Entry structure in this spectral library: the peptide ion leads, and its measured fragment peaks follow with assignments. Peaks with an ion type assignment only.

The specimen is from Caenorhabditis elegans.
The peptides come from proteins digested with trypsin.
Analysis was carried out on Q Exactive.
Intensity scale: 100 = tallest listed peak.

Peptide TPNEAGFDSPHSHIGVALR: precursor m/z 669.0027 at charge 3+
171.113/10(a2)  175.119/19(y1)  199.108/14(b2)
212.103/12(PN internal)  244.091/12(NE internal)  296.123/8(b3-NH3)
341.145/11(PNE internal)  495.284/17(y9^2)  515.328/38(y5)
534.800/12(y10-H2O^2)  543.812/15(y10^2)  587.325/54(y11^2)
628.414/15(y6)  663.004/12(prec-H2O^3)  737.877/18(y14-H2O^2)
746.887/69(y14^2)  765.474/16(y7)  782.405/100(y15^2)
846.935/39(y16^2)  852.496/38(y8)  895.442/14(y17-NH3^2)
Match confidence: 0.99

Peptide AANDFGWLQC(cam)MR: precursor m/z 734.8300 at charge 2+
120.081/100(imm F)  175.119/35(y1)  257.124/48(b3)
372.149/12(b4)  466.190/28(y3)  594.247/47(y4)
707.328/68(y5)  893.405/28(y6)  950.431/100(y7)
1097.487/35(y8)  1212.522/11(y9)
Match confidence: 0.99

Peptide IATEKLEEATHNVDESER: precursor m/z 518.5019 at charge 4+
157.134/47(a2)  175.119/64(y1)  185.129/41(b2)
252.107/6(y4-NH3^2)  268.164/8(b3-H2O)  391.193/30(y3)
472.278/11(TEKL internal)  493.218/33(y8^2)  552.929/29(y14^3)
734.335/53(y6)  764.848/68(y13^2)  848.373/100(y7)
893.411/13(y15^2)  985.433/29(y8)  1086.471/13(y9)
Match confidence: 0.99